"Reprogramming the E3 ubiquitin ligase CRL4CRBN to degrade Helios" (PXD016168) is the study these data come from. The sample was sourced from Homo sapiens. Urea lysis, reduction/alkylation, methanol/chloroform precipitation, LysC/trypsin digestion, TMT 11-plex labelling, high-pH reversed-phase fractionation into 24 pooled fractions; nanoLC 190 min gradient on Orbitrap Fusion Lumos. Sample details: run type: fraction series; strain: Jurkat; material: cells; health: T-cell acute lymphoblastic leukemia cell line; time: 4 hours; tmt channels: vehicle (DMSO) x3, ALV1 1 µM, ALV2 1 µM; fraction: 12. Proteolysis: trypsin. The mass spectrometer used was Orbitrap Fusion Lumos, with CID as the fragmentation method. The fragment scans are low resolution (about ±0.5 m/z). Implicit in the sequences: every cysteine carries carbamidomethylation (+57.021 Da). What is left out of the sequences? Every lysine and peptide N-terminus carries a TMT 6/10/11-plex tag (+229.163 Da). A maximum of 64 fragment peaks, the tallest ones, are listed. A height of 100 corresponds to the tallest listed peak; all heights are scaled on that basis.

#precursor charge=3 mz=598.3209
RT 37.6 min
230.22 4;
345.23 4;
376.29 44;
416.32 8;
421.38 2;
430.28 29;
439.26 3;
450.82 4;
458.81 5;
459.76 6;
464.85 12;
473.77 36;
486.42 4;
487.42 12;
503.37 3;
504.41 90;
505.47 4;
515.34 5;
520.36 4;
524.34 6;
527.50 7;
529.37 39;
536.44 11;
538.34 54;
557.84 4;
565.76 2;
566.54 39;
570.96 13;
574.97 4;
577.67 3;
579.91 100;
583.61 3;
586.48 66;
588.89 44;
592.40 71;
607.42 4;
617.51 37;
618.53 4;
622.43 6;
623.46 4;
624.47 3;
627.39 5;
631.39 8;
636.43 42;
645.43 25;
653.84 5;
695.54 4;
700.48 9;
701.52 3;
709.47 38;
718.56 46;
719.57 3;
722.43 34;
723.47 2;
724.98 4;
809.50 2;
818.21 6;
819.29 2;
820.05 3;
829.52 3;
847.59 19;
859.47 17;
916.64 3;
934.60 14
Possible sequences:
* DYVDHSETLQK (0.99)
Elemental formula: C73[13C]8H127N17[15N]2O26
Mass error: -0.0 ppm
Share of listed intensity explained: 78%
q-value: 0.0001
Source protein: Transcription termination factor 3, mitochondrial (MTERF3, Q96E29)
Location: 148-158
Taxon: Homo sapiens
Precursor neutral mass: 1791.941 Da
Assignments:
230.22 4 <?>;
345.23 4 <b1>;
376.29 44 <y1>;
416.32 8 <?>;
421.38 2 <?>;
430.28 29 <b5(2+)>;
439.26 3 <?>;
450.82 4 <?>;
458.81 5 <?>;
459.76 6 <?>;
464.85 12 <b6-18(2+)>;
473.77 36 <b6(2+)>;
486.42 4 <y2-18>;
487.42 12 <y2-17>;
503.37 3 <?>;
504.41 90 <y2>;
505.47 4 <y2 13C>;
515.34 5 <?>;
520.36 4 <?>;
524.34 6 <?>;
527.50 7 <?>;
529.37 39 <b7-18(2+)>;
536.44 11 <y7(2+)>;
538.34 54 <b7(2+)>;
557.84 4 <?>;
565.76 2 <?>;
566.54 39 <?>;
570.96 13 <?>;
574.97 4 <?>;
577.67 3 <?>;
579.91 100 <b8-18(2+)>;
583.61 3 <?>;
586.48 66 <?>;
588.89 44 <b8(2+)>;
592.40 71 <precursor-18(3+)>;
607.42 4 <b3>;
617.51 37 <y3>;
618.53 4 <y3 13C>;
622.43 6 <?>;
623.46 4 <?>;
624.47 3 <?>;
627.39 5 <?>;
631.39 8 <?>;
636.43 42 <b9-18(2+)>;
645.43 25 <b9(2+)>;
653.84 5 <?>;
695.54 4 <?>;
700.48 9 <y4-18 or b10-18(2+)>;
701.52 3 <?>;
709.47 38 <b10(2+)>;
718.56 46 <y4>;
719.57 3 <y4 13C>;
722.43 34 <b4>;
723.47 2 <b4 13C>;
724.98 4 <y10(2+)>;
809.50 2 <?>;
818.21 6 <?>;
819.29 2 <?>;
820.05 3 <?>;
829.52 3 <y5-18>;
847.59 19 <y5>;
859.47 17 <b5>;
916.64 3 <y6-18>;
934.60 14 <y6>